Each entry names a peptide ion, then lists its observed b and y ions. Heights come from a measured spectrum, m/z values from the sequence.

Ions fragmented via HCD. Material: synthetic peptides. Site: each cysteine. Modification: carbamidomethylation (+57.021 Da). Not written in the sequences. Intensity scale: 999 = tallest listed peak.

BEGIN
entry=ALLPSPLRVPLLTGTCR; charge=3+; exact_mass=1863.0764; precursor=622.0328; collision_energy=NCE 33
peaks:
175.119[14](y_1+)  185.128[200](b_2+)
297.637[8](y_5++)  298.213[28](b_3+)
335.150[3](y_2+)  354.179[3](y_6++)
395.265[5](b_4+)  436.197[7](y_3+)
459.247[4](y_8++)  474.305[1](b_9++)
493.219[38](y_4+)  522.832[1](b_10++)
586.832[9](y_10++)  594.266[66](y_5+)
643.374[9](y_11++)  691.900[295](y_12++)
707.350[35](y_6+)  735.417[169](y_13++)
783.943[999](y_14++)  820.435[7](y_7+)
840.485[77](y_15++)  848.535[1](b_8+)
897.027[1](y_16++)  917.487[39](y_8+)
1016.556[16](y_9+)  1157.740[3](b_11+)
END

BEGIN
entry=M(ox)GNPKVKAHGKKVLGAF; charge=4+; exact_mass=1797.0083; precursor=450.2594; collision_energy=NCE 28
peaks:
166.086[999](y_1+)  205.064[45](b_2+)
237.123[115](y_2+)  294.145[15](y_3+)
319.107[38](b_3+)  385.905[8](y_11+++)
407.229[24](y_4+)  410.258[53](y_8++)
416.160[7](b_4+)  418.928[50](y_12+++)
421.731[22](b_8++)  478.787[21](y_9++)
490.261[18](b_9++)  493.977[273](y_14+++)
502.298[51](b_14+++)  506.297[17](y_5+)
514.306[120](y_10++)  521.305[74](b_15+++)
531.991[74](y_15+++)  544.984[379](b_16+++)
550.998[423](y_16+++)  578.353[81](y_11++)
627.888[121](y_12++)  634.392[21](y_6+)
646.866[10](b_12++)  691.935[18](y_13++)
740.462[33](y_14++)  752.943[10](b_14++)
819.509[15](y_8+)
END

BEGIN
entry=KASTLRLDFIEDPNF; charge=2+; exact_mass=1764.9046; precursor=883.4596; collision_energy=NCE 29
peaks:
166.086[29](y_1+)  200.139[25](b_2+)
280.129[141](y_2+)  377.182[999](y_3+)
492.209[148](y_4+)  516.795[28](b_9++)
573.338[46](b_10++)  621.251[24](y_5+)
637.859[76](b_11++)  657.404[27](b_6+)
695.372[489](b_12++)  734.336[17](y_6+)
743.899[88](b_13++)  770.488[23](b_7+)
800.920[233](b_14++)  885.515[137](b_8+)
1032.584[84](b_9+)  1145.668[153](b_10+)
1274.710[161](b_11+)  1389.737[505](b_12+)
END